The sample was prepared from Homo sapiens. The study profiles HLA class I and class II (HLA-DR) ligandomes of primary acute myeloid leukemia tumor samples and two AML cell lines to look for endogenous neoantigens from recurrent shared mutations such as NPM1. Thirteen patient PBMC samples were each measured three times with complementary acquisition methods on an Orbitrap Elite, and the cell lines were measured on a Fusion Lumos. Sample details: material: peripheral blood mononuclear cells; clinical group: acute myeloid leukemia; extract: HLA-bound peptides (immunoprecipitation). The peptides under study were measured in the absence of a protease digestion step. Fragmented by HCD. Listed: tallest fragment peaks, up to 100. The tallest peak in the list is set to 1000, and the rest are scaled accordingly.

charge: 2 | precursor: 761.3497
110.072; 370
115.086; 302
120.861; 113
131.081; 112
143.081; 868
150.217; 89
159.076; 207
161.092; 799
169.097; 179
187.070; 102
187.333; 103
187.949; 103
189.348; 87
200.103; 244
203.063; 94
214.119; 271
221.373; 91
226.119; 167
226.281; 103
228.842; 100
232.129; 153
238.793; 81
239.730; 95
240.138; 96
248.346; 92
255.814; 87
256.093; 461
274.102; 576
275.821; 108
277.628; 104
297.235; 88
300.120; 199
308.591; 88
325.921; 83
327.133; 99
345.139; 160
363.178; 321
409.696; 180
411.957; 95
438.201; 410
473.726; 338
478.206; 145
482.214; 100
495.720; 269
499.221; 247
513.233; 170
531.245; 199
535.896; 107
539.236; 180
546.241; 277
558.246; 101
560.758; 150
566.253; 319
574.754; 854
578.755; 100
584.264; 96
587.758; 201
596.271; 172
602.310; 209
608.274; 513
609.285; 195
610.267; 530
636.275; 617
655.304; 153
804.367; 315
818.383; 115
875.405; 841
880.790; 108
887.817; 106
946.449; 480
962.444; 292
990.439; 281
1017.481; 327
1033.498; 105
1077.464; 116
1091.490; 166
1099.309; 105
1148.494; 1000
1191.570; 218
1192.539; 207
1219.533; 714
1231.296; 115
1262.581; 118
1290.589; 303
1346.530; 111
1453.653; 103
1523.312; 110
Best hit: ASDPQHPAASEGAAAAA (prob. 0.99)
Modifications: none
Formula: C62H96N20O25
Precursor error: -0.5 ppm
Protein: Synaptic vesicle membrane protein VAT-1 homolog (VAT1, Q99536)
Stretches of unproven order: A1-S2, P4-Q5, P7-A8
Assignments: 161.092 = y2 +AA, 232.129 = y3 +A, 159.076 = b2 +AS, 274.102 = b3 +D, 499.221 = b5 +PQ, 636.275 = b6 +H, 804.367 = b8 +PA, 875.405 = b9 +A, 438.201 = b9(2+), 962.444 = b10 +S, 1091.490 = b11 +E, 546.241 = b11(2+), 1148.494 = b12 +G, 574.754 = b12(2+), 1219.533 = b13 +A, 610.267 = b13(2+), 1290.589 = b14 +A, 143.081 = y2-H2O, 214.119 = y3-H2O, 256.093 = b3-H2O, 131.081 = a2, 608.274 = a6, 1262.581 = a14, 169.097 = int PA, 187.070 = int EG, 200.103 = int GAA, 226.119 = int PQ, 300.120 = int SDP, 345.139 = int ASEG, 363.178 = int PQH, 478.206 = int DPQH, 513.233 = int PAASEG, 110.072 = H immonium